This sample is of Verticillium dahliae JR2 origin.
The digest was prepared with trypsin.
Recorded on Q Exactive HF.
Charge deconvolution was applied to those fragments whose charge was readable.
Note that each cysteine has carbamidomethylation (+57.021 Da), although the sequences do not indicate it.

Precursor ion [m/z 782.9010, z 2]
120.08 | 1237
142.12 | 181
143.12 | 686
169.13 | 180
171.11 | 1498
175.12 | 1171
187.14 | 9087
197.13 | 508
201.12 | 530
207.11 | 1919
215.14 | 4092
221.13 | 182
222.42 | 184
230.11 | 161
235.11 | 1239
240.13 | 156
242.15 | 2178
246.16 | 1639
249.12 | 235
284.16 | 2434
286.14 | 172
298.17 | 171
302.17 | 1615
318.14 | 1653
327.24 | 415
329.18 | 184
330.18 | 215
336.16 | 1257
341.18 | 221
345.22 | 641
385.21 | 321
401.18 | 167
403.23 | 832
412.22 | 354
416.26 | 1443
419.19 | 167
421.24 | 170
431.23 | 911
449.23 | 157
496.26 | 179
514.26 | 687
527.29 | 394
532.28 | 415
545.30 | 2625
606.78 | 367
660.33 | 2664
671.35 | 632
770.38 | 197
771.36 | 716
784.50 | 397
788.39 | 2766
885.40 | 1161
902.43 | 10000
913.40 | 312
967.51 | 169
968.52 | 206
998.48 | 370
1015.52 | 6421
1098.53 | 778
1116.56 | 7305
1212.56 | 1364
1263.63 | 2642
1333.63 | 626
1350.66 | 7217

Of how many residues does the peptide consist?
Residues: 14.

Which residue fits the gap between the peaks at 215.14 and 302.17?
The distance between the peaks is 87.03, which fits the residue mass of serine (S), 87.03.

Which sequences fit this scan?
TLSFTLNQDEAVAR
Match probability: 99%
Lower-ranked matches: n/a

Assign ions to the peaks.
ion	m/z
y1+	175.12
y2+	246.16
y3+	345.22
y4+	416.26
y5+	545.30
y6+	660.33
y7+	788.39
y8+	902.43
y9+	1015.52
y10+	1116.56
y11+	1263.63
y12+	1350.66
b2+	215.14
b3+	302.17
y5-H2O+	527.29
y7-H2O+	770.38
y7-NH3+	771.36
y8-NH3+	885.40
y9-NH3+	998.48
y12-NH3+	1333.63
b2-H2O+	197.13
b3-H2O+	284.16
b4-H2O+	431.23
b5-H2O+	532.28
a2+	187.14
internal AV-CO	143.12
internal AV	171.11
internal LS	201.12
internal SF-CO	207.11
internal FT-CO	221.13
internal SF	235.11
internal AVA	242.15
internal FT	249.12
internal SFT-H2O	318.14
internal TLN	329.18
internal SFT	336.16
immonium F	120.08

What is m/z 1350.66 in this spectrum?
m/z 1350.66 corresponds to y12+, i.e. the last 12 residues (SFTLNQDEAVAR), charge 1+.

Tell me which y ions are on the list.
y1, y2, y3, y4, y5, y6, y7, y8, y9, y10, y11 and y12.